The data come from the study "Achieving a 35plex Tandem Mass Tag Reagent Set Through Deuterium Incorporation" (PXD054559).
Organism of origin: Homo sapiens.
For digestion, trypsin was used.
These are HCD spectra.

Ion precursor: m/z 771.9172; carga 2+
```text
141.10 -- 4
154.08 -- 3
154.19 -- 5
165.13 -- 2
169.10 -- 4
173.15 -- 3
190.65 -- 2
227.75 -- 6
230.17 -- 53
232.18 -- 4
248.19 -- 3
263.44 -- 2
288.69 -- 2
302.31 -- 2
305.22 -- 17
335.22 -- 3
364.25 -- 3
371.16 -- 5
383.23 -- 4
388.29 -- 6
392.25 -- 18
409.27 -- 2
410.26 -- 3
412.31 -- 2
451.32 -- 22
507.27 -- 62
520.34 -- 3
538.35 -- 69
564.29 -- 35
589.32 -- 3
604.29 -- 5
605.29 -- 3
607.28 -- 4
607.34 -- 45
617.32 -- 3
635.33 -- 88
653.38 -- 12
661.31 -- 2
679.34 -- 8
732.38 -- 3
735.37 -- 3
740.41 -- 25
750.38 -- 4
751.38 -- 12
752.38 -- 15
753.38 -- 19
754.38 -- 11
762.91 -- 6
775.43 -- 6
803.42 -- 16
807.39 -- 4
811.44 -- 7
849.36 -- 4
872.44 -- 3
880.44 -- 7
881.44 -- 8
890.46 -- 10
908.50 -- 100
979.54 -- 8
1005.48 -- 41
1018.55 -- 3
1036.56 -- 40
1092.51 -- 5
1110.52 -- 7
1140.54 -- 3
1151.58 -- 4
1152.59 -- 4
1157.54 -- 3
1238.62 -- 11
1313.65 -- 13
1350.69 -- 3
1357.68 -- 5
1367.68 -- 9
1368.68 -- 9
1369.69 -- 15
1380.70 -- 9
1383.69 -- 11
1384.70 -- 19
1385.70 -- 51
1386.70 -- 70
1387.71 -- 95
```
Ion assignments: y1+ = 451.32, y2+ = 538.35, y3+ = 653.38, y4+ = 740.41, y5+ = 811.44, y6+ = 908.50, y7+ = 979.54, y8+ = 1036.56, y9+ = 1151.58, b1+ = 392.25, b2+ = 507.27, b3+ = 564.29, b4+ = 635.33, b5+ = 732.38, b6+ = 803.42, b7+ = 890.46, b8+ = 1005.48, b9+ = 1092.51, y2-H2O+ = 520.34, y8-H2O+ = 1018.55, b4-H2O+ = 617.32, b7-H2O+ = 872.44, a1+ = 364.25, a4+ = 607.34, a6+ = 775.43, p-H2O++ = 762.91, int. AP-CO = 141.10, int. AP = 169.10, int. PASD = 371.16, cleaved tag = 305.22, y9+ isotope = 1152.59
Proposed peptide: [TMTpro]-SDGAPASDSK[TMTpro]
P(correct): 0.99
Close rivals: -
Precursor mass error: +1.0 ppm | Matched intensity: 55% | Protein's organism: Homo sapiens | Precursor neutral mass: 1541.820 Da | Order not fixed by the main ion series: none